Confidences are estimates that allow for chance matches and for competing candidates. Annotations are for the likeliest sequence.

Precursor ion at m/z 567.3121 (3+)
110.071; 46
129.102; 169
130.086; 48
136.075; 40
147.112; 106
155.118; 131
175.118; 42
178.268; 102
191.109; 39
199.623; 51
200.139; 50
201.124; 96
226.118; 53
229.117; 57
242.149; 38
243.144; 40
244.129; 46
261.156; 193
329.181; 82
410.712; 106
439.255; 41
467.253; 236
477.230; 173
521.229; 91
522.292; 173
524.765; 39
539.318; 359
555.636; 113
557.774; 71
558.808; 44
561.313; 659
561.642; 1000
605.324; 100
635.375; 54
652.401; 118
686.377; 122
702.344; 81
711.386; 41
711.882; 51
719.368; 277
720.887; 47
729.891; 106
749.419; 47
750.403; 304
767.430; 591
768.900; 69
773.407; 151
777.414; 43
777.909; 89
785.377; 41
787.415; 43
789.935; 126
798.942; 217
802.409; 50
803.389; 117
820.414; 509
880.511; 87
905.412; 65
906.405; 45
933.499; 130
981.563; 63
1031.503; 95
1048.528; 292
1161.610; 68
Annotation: y1 +K 147.112, y2 +N 261.156, y4 +SE 477.230, y5 +K 605.324, y6 +N 719.368, y7 +T 820.414, y7^2+ 410.712, y8 +I 933.499, y8^2+ 467.253, y9 +D 1048.528, y9^2+ 524.765, y10 +L 1161.610, y12^2+ +PL 686.377, y13^2+ +S 729.891, y14^2+ +S 773.407, b1 +[Delta:H(2)C(2)]-K 155.118, b2 +S 242.149, b3 +S 329.181, b5 +PL 539.318, b6 +L 652.401, b7 +D 767.430, b8 +I 880.511, b9 +T 981.563, b14^2+ 777.414, y1-18 129.102, y1-17 130.086, y2-18 243.144, y2-17 244.129, y6-17 702.344, y7-18 802.409, y7-17 803.389, y9-17 1031.503, y13-18^2+ 720.887, b5-17 522.292, b6-17 635.375, b7-18 749.419, b7-17 750.403, b13-18^2+ 711.386, b13-17^2+ 711.882, b14-17^2+ 768.900, p-18^3+ 561.313, p-17^3+ 561.642, int(LD-28) 201.124, int(LD) 229.117, int(PLLD) 439.255
Candidate: [Delta:H(2)C(2)]-KSSPLLDITNKSENK (probable)
Modified residues: an acetaldehyde adduct on the N-terminus
Precursor error: -0.4 ppm

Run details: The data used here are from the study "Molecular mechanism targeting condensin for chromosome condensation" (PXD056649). Sample species: Saccharomyces cerevisiae. Experimental condition: material: recombinant Sgo1 (350-590) with Ycg1 (6-932, delta 499-555)-Brn1 (384-529); treatment: BS3 crosslinking; extract: gel band, trypsin digest. Digestion protease: trypsin. Acquisition was done on Orbitrap Fusion Lumos.